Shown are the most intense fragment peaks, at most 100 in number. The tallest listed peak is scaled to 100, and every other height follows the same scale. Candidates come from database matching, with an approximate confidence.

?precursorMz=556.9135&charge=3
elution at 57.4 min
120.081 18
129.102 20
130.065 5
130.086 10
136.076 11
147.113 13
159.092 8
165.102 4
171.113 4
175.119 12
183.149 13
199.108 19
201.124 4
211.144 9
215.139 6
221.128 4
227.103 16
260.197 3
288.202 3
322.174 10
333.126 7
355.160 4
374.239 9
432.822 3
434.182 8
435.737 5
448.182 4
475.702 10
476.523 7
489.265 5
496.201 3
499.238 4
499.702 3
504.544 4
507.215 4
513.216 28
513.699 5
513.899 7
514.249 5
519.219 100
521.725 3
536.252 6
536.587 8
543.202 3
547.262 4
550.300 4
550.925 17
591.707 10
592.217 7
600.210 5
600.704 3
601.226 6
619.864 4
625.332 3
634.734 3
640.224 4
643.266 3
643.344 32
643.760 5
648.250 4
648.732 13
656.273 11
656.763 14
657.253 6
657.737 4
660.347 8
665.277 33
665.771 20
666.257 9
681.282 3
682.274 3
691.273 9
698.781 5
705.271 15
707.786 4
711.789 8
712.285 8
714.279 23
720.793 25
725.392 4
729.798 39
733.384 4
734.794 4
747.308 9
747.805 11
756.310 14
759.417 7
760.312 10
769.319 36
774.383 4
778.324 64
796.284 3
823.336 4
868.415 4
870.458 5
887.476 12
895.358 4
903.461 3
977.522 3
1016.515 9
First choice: LPEGTEMVMPGDNLK with a calcium ion in place of two protons (+37.947 Da) (unlocalised) - high, 90%
From protein: Elongation factor Tu (tuf1, A1B002)
Location: 341-355
Peak identities:
- 519.219: y14^3+
- 778.324: y14^2+
- 729.798: y13^2+
- 769.319: y14-18^2+
- 665.277: y12^2+
- 643.344: y6
- 720.793: y13-18^2+
- 129.102: y1-18
- 656.763: y12-17^2+
- 183.149: a2
- 147.113: y1
- 656.273: y12-18^2+
- 130.086: y1-17
- 322.174: y6^2+
- 211.144: b2
- 374.239: y3
- 489.265: y4
- 774.383: y7
- 895.358: b8
- 625.332: y6-18
- 796.284: b7
- 260.197: y2

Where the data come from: The sample comes from Paracoccus denitrificans SD1. The study asks which enzymes let Paracoccus denitrificans grow on the PET monomer ethylene glycol. Label-free whole-cell proteomics compared cells grown on ethylene glycol with cells grown on glyoxylate, and also profiled laboratory-evolved strains grown on ethylene glycol. The sample: material: cells. Cleaved with trypsin. Which instrument and fragmentation? Orbitrap Exploris 480 and HCD.